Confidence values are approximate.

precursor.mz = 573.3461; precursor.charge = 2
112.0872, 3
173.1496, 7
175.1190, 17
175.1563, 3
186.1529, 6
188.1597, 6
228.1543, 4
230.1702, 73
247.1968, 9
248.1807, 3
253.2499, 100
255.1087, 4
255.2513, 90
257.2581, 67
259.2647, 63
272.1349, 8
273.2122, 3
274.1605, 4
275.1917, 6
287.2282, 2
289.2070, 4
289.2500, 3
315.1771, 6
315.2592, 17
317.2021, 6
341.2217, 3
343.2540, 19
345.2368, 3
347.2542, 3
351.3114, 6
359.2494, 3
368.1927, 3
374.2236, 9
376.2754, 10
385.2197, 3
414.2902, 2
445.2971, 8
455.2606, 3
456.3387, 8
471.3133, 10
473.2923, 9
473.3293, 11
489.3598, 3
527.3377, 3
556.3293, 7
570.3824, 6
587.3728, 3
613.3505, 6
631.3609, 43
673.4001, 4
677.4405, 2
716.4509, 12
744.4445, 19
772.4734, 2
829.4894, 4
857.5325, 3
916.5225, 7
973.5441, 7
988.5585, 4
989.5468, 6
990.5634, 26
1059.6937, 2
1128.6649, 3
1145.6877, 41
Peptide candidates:
#1 (+229.16)-TALSAALGGR (confidence 90%)
PTMs: a TMT 6/10/11-plex tag on the N-terminus
Calculated mass: 1144.6767 Da
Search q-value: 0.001
Neutral mass: 1144.678 Da
Residues the ladder does not order: T1-L3, S4-A5
Assignments:
- immonium R-NH3, 112.0872
- y1, 175.1190
- tag ion, 230.1702
- y3-NH3, 272.1349
- y4-NH3, 385.2197
- y5, 473.2923
- y7-H2O, 613.3505
- y7, 631.3609
- b5, 673.4001
- a6, 716.4509
- b6, 744.4445
- b7, 857.5325
- parent, 1145.6877

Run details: The sample derives from Lathyrus oleraceus subsp. oleraceus. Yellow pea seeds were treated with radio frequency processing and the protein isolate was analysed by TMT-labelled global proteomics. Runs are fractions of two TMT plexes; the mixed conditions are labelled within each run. Conditions of this sample: material: seed protein isolate. The proteins were cleaved with trypsin. MS used: Q Exactive.